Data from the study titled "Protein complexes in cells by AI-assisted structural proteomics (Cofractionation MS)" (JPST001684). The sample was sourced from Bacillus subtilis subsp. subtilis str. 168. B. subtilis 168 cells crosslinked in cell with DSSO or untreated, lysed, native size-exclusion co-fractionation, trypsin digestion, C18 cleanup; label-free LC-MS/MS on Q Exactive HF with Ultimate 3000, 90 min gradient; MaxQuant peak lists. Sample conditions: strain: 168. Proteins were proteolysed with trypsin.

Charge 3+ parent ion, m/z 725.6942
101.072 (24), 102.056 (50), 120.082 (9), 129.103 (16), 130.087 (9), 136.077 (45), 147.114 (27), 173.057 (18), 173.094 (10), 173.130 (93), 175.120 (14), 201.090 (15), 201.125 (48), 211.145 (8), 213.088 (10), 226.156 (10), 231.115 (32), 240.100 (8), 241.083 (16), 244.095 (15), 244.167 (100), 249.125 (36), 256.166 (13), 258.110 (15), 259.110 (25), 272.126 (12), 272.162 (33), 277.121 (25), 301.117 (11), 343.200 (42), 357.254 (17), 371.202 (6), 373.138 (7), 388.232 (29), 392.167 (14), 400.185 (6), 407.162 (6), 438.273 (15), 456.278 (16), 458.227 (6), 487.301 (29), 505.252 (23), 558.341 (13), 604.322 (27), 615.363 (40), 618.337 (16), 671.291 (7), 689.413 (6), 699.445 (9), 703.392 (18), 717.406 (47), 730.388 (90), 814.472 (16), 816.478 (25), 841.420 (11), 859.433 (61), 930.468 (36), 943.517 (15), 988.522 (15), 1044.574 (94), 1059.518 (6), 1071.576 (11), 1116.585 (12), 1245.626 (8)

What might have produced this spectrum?
IPYMLVVGDQEAEN[Deamidated]GAVNVR 99%

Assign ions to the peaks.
[(175.120, "y1"), (388.232, "y3"), (487.301, "y4"), (558.341, "y5"), (615.363, "y6"), (730.388, "y7"), (859.433, "y8"), (930.468, "y9"), (1059.518, "y10"), (211.145, "b2"), (505.252, "b4"), (618.337, "b5"), (717.406, "b6"), (816.478, "b7"), (988.522, "b9"), (1116.585, "b10"), (1245.626, "b11"), (371.202, "y3-NH3"), (841.420, "y8-H2O"), (689.413, "a6"), (244.095, "N[Deamidated]GA internal"), (256.166, "VVG internal"), (272.126, "VGD internal"), (301.117, "GDQ internal"), (373.138, "DQE internal"), (392.167, "PYM internal"), (400.185, "VGDQ internal"), (604.322, "PYMLV internal"), (703.392, "PYMLVV internal"), (101.072, "Imm-Q"), (102.056, "Imm-E"), (136.077, "Imm-Y")]

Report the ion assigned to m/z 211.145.
m/z 211.145 is identified as b2, representing the first 2 residues (IP), charge 1+.

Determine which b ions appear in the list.
b2, b4, b5, b6, b7, b9, b10 and b11.

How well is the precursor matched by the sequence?
theoretical_mz=725.6965; error=-3.2 ppm.

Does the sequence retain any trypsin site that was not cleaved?
It has none.